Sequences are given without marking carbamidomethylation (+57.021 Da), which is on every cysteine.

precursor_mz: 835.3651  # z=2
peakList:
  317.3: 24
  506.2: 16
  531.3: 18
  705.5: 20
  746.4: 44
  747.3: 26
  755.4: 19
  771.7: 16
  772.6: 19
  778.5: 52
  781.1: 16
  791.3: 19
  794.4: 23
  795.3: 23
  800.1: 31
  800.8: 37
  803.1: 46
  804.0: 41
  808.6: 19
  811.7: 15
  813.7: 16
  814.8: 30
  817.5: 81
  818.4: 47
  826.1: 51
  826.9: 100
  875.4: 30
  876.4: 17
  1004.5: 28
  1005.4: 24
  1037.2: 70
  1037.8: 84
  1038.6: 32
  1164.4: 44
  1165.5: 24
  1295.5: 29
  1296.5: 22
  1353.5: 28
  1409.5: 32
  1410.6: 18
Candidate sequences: {"M[+15.9949]LNMCEESQDVGIK": "99%"}
Monoisotopic mass: 1668.7157 Da
Precursor mass error: -0.0 ppm
Matched intensity: 34%
Cleavages seen: 8 of 13
Neutral mass: 1668.716 Da
Labelled peaks: 317.3 -> y3, 506.2 -> b4, 531.3 -> y5, 705.5 -> y12++, 746.4 -> y7, 747.3 -> y7 isotope, 826.1 -> precursor-H2O++, 875.4 -> y8, 876.4 -> y8 isotope, 1004.5 -> y9, 1164.4 -> y10, 1165.5 -> y10 isotope, 1295.5 -> y11, 1296.5 -> y11 isotope, 1353.5 -> b11, 1409.5 -> y12

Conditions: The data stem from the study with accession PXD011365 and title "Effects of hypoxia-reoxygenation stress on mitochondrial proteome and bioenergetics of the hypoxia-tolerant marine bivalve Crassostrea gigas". The sample originates from Magallana gigas. Experimental condition: material: gill mitochondria; extract: phosphoprotein-enriched mitochondrial proteins. The digestion used trypsin. Fragment masses are of low resolution, good to about 0.5 m/z.